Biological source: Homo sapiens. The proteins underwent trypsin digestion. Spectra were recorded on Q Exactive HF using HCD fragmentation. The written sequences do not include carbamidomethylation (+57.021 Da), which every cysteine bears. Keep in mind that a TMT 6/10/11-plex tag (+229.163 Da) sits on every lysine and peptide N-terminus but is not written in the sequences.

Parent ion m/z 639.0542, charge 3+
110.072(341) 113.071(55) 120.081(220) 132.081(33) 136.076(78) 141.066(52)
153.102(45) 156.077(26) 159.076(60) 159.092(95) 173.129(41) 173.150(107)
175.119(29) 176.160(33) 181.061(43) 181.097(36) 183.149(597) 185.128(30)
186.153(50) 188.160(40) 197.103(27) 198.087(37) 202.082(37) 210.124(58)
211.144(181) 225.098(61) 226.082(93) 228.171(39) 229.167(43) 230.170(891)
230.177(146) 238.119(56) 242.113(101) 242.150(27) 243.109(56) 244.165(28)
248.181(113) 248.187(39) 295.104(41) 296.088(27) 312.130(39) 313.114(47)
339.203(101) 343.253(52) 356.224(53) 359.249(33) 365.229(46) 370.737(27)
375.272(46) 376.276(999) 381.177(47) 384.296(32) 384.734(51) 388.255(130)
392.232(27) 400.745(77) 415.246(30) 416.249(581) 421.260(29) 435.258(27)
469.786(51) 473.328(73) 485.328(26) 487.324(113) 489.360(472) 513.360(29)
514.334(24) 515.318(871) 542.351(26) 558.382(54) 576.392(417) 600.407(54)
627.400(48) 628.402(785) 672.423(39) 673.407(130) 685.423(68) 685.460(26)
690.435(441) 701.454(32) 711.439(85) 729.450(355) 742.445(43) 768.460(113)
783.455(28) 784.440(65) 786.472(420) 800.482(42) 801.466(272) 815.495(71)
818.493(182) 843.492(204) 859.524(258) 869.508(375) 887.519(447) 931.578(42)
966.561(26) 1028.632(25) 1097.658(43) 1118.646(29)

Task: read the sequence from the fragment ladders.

The precursor appears at m/z 639.0542 with charge 3+; its neutral mass is 1914.141 Da.

The y series goes from the C-terminus, and its starting value is water plus a proton (19.018):
y1 376.276: +357.258 = K(+229.16)
y2 489.360: +113.084 = L/I
y3 576.392: +87.032 = S
y4 690.435: +114.043 = N
y5 818.493: +128.058 = Q
y6 931.578: +113.085 = L/I
y7 1028.632: +97.054 = P
Taking the last y ion from MH+ leaves 886.52 = a gap, left open

Stepping through the b ions from the N-terminus, beginning from a proton (1.007):
b1 416.249: +415.242 = W with the terminal +229.16
b2 515.318: +99.069 = V
b3 628.402: +113.084 = L/I
b4 729.450: +101.048 = T
b5 786.472: +57.022 = G
b6 887.519: +101.047 = T
b8 1097.658: +210.139 = a gap that fits L/I + P (order open)

Peptide matched to the spectrum: WVLTGTPIQNSLK, computed mass 1914.134 Da. The mass differences alone cannot distinguish L from I.

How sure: confident, 99%
Fragment ions: 141.066 is internal-TG-H2O; 159.076 is internal-TG; 159.092 is Imm-W; 183.149 is internal-PI-CO; 202.082 is internal-NS; 211.144 is internal-PI; 230.170 is cleaved tag; 242.150 is internal-IQ; 243.109 is internal-QN; 339.203 is internal-PIQ; 359.249 is y1-NH3; 376.276 is y1; 388.255 is a1; 400.745 is y5-H2O^2+; 416.249 is b1; 487.324 is a2; 489.360 is y2; 515.318 is b2; 558.382 is y3-H2O; 576.392 is y3; 600.407 is a3; 628.402 is b3; 672.423 is y4-H2O; 673.407 is y4-NH3; 690.435 is y4; 701.454 is a4; 711.439 is b4-H2O; 729.450 is b4; 768.460 is b5-H2O; 786.472 is b5; 800.482 is y5-H2O; 801.466 is y5-NH3; 818.493 is y5; 859.524 is a6; 869.508 is b6-H2O; 887.519 is b6; 931.578 is y6; 966.561 is b7-H2O; 1028.632 is y7; 1097.658 is b8